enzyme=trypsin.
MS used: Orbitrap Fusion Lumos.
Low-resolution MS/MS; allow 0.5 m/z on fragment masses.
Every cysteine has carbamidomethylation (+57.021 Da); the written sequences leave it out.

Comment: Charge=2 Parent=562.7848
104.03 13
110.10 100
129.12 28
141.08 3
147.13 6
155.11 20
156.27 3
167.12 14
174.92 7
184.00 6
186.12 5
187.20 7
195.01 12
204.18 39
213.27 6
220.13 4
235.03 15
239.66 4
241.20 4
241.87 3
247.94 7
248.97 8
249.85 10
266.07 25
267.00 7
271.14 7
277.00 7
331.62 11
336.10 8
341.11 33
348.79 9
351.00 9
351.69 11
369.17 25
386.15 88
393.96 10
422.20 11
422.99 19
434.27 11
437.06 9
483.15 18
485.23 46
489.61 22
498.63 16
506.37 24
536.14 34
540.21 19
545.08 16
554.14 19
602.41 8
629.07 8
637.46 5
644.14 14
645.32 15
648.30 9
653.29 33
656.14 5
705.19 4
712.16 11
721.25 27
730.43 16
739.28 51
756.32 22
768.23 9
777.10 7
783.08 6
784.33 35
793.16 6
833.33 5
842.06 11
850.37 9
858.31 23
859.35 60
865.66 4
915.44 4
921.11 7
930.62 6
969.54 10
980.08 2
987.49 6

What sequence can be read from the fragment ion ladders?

A precursor at m/z 562.7848 with charge 2+ means a neutral mass of 1123.555 Da.

Beginning at water plus a proton (19.018), read the y ions from the C-terminus:
y1 147.13: +128.11 = K/Q
y2 204.18: +57.05 = G
y3 341.11: +136.93 = H
y? 739.28: +398.17 = a gap that this step does not resolve
Delta (MH+ - last y): 385.28 = a gap that this step does not resolve

b ions in order from the N-terminus, measured from a proton (1.007):
b? 271.14: +270.13 = a gap (could be N + R, in either order)
b? 386.15: +115.01 = D
b? 483.15: +97.00 = P
b? 540.21: +57.06 = G
b? 653.29: +113.08 = L/I
b? 784.33: +131.04 = M
Remaining mass between the last b ion and MH+ - H2O: 322.22 = a gap that this step does not resolve

So far the sequence reads (270.13 Da)DPGLMHG(K/Q), with masses in place of the unread parts. Mass does not tell L from I, so L stands for either.

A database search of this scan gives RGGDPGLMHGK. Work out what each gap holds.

270.13 Da is RGG, whose residues add up to 270.144.
Whole peptide: calculated 1123.556 Da, measured 1123.555.

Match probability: 0.99
Annotated peaks: {"110.10": "Imm-H", "386.15": "b4", "739.28": "y7", "485.23": "y10(2+)", "204.18": "y2", "784.33": "b8", "341.11": "y3", "653.29": "b7", "129.12": "a1", "369.17": "b4-NH3", "756.32": "a8", "540.21": "b6", "483.15": "b5", "104.03": "Imm-M", "271.14": "b3", "147.13": "y1"}